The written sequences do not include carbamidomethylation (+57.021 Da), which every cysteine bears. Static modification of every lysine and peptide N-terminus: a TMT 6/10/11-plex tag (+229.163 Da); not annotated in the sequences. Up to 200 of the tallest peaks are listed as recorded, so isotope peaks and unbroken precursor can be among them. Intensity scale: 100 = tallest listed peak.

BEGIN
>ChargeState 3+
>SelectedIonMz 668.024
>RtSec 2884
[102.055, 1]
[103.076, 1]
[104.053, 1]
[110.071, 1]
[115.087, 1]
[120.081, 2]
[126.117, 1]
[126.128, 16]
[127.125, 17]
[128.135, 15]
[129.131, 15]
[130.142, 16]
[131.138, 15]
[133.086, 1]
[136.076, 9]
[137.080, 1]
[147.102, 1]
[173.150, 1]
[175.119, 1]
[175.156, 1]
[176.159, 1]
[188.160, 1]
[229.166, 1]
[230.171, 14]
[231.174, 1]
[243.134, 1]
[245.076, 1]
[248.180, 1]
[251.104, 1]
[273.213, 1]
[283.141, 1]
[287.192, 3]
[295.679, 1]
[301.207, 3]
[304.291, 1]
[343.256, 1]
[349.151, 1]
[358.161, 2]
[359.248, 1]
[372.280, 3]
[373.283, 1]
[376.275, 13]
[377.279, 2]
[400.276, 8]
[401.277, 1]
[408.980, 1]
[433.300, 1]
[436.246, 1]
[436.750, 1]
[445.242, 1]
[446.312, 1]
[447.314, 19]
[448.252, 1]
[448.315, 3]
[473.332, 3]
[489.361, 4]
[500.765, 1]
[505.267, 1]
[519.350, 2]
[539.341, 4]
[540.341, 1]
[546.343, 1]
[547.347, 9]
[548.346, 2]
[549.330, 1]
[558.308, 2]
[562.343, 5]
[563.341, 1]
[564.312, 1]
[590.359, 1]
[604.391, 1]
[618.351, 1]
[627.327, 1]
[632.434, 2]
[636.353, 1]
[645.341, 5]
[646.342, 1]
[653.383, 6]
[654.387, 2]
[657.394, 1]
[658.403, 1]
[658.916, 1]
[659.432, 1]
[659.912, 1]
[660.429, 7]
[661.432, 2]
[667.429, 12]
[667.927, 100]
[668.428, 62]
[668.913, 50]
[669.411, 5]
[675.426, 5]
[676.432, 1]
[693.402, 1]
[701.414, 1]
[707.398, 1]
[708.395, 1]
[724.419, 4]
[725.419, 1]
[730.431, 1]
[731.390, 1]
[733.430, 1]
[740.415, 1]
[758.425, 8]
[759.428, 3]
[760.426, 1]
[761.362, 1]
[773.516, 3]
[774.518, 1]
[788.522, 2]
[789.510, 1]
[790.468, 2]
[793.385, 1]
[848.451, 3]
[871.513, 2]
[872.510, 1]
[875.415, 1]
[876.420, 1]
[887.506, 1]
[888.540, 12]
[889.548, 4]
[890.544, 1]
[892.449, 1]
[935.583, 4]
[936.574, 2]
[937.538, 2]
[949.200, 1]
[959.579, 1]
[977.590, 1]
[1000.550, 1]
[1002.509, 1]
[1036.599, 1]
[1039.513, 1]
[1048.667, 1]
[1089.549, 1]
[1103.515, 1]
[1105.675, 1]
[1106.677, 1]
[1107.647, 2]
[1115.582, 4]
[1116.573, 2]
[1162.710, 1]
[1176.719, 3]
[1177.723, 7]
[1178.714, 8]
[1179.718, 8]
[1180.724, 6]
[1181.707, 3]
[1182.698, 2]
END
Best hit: NVDSILEDYANYK
Confidence in the match: very strong, 99%
Close rivals: -
Calculated monoisotopic mass: 2001.0461 Da | Cleavages seen: 10 of 12 | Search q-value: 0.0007 | Protein match: Mortality factor 4-like protein 1 (Morf4l1, Q6AYU1) | Measured neutral mass: 2001.050 Da
Peak labels:
y1: 376.275
y2: 539.341
y3: 653.383
y4: 724.419
y6: 1002.509
b3: 558.308
b4: 645.341
b5: 758.425
b6: 871.513
b7: 1000.550
b8: 1115.582
y1-NH3: 359.248
y3-NH3: 636.353
y4-NH3: 707.398
b4-H2O: 627.327
b5-H2O: 740.415
a5: 730.431
YAN internal: 349.151
LED internal: 358.161
immonium E: 102.055
immonium Y: 136.076
cleaved tag: 230.171
tag reporter: 126.117
tag reporter: 126.128
tag reporter: 127.125
tag reporter: 128.135
tag reporter: 129.131
tag reporter: 130.142
tag reporter: 131.138
immonium Y isotope: 137.080
cleaved tag isotope: 231.174
y1 isotope: 377.279
y2 isotope: 540.341
b4 isotope: 646.342
y3 isotope: 654.387
y4-NH3 isotope: 708.395
y4 isotope: 725.419
b5 isotope: 759.428
b5 2nd isotope: 760.426
b6 isotope: 872.510
Probable co-eluting peptide: GLFIIDAK/2 at m/z 667.93, with b2 400.276, y2 447.314, b3 547.347, y3 562.343, b4 660.429, y4 675.426, b5 773.516, b6 888.540, y6 935.583, b7 959.579, y7 1048.667

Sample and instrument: Sample: Rattus norvegicus. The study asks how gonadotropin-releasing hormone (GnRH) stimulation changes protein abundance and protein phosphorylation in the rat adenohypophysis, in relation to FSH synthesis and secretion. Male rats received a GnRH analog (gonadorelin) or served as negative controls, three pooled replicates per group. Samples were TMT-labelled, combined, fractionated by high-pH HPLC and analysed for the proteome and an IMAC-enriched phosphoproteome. Cleavage enzyme: trypsin. Fragmentation by HCD; spectra measured on Q Exactive HF.